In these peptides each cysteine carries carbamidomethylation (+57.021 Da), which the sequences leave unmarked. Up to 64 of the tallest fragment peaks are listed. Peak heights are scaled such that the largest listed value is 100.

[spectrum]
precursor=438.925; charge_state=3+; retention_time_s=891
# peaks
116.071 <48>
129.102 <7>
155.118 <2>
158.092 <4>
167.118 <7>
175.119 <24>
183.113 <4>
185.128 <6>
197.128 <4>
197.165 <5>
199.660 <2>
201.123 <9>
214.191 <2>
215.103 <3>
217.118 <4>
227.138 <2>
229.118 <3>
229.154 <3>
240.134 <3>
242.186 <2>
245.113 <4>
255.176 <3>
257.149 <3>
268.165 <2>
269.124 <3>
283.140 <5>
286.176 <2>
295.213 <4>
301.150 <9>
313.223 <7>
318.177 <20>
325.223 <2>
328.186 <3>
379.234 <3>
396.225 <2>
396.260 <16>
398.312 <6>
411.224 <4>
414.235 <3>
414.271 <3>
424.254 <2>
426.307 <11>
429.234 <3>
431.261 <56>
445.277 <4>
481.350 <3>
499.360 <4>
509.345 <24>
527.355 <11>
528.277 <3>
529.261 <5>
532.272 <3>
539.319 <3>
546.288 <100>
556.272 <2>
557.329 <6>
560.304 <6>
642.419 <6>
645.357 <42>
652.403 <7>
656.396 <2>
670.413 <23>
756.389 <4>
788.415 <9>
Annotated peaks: 158.09: y1-NH3 | 175.12: y1 | 185.13: internal-LA | 201.12: internal-DL-CO | 214.19: a2 | 215.10: internal-VD | 217.12: internal-TE(+14.02)-CO | 229.12: internal-DL | 229.15: internal-LE(+14.02)-CO | 242.19: b2 | 245.11: internal-TE(+14.02) | 255.18: b5-H2O^2+ | 257.15: internal-LE(+14.02) | 268.17: internal-AIT-H2O | 286.18: internal-AIT | 295.21: b3-H2O | 301.15: y2-NH3 | 313.22: b3 | 318.18: y2 | 328.19: internal-VDL | 396.23: y10^3+ | 398.31: a4 | 414.24: y3-NH3 | 426.31: b4 | 429.23: internal-AITE(+14.02) | 431.26: y3 | 499.36: a5 | 509.35: b5-H2O | 527.36: b5 | 528.28: y4-H2O | 529.26: y4-NH3 | 546.29: y4 | 642.42: a6 | 645.36: y5 | 652.40: b6-H2O | 670.41: b6 | 788.42: y6
Proposed sequence: KLAITE(+14.02)VDLE(+14.02)R (confidence 0.90)
Mods: methylation on E6 and methylation on E10 | Molecular formula: C58H103N15O19 | Calculated mass: 1313.7555 Da | Intensity explained: 74% | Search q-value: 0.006 | Precursor neutral mass: 1313.753 Da

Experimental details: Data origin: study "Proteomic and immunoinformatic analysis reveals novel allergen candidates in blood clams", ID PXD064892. enzyme=trypsin. Note that the instrument was Orbitrap Exploris 240.